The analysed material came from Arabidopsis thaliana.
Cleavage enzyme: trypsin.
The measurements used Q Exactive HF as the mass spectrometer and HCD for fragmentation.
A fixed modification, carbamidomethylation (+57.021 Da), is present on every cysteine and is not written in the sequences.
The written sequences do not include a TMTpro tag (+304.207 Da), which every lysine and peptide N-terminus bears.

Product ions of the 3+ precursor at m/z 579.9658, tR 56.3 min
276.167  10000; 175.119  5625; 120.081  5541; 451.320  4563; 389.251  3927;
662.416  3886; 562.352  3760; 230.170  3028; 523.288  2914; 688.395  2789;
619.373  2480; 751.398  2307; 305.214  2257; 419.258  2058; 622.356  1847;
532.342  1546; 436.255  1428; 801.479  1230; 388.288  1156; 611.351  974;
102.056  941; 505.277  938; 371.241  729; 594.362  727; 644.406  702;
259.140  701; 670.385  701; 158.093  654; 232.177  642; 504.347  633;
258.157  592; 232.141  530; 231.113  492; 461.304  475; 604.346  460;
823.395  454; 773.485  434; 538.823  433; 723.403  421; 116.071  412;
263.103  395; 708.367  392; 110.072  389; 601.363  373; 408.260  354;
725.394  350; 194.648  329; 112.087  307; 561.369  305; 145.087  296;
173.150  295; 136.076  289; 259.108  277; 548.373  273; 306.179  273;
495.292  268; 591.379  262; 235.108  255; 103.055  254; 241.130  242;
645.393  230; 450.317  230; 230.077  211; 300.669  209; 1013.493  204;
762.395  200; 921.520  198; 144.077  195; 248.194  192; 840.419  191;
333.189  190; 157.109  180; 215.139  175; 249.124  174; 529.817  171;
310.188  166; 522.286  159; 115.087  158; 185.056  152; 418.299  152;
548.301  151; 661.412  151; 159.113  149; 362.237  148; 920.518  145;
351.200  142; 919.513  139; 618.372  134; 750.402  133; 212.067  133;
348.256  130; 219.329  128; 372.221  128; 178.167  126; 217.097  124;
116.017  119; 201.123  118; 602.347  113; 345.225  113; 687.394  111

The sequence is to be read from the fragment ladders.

The neutral mass is 1736.876 Da for the 3+ precursor at m/z 579.9658.

y series from the C-terminal end, starting value H2O + H+ (19.018):
y1 451.320: +432.302 = K(+304.21)
y2 611.351: +160.031 = C(+57.02)
y3 725.394: +114.043 = N
y4 840.419: +115.025 = D
Between the last y ion and the whole peptide (MH+): 897.46 = a gap, not read here

b fragments, read from the N-terminus, starting with one proton (1.007):
b1 436.255: +435.248 = M with the terminal +304.21
b2 523.288: +87.033 = S
b3 622.356: +99.068 = V
b4 751.398: +129.042 = E
b6 1013.493: +262.095 = a mass that would fit D + F, or M + M
Difference between MH+ less water and the last b ion: 706.38 = a gap, not read here

The complement of y 840.419 lies 147.07 from b 751.398: F

The matched peptide is MSVEFDNCK, calculated mass 1736.872 Da.

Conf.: very high, 99%
What each peak is:
| m/z | ion |
|---|---|
| 102.056 | imm E |
| 120.081 | imm F |
| 305.214 | whole tag |
| 306.179 | y2++ |
| 408.260 | a1+ |
| 436.255 | b1+ |
| 451.320 | y1+ |
| 495.292 | a2+ |
| 505.277 | b2-H2O+ |
| 523.288 | b2+ |
| 594.362 | a3+ |
| 604.346 | b3-H2O+ |
| 611.351 | y2+ |
| 622.356 | b3+ |
| 708.367 | y3-NH3+ |
| 723.403 | a4+ |
| 725.394 | y3+ |
| 751.398 | b4+ |
| 823.395 | y4-NH3+ |
| 840.419 | y4+ |
| 1013.493 | b6+ |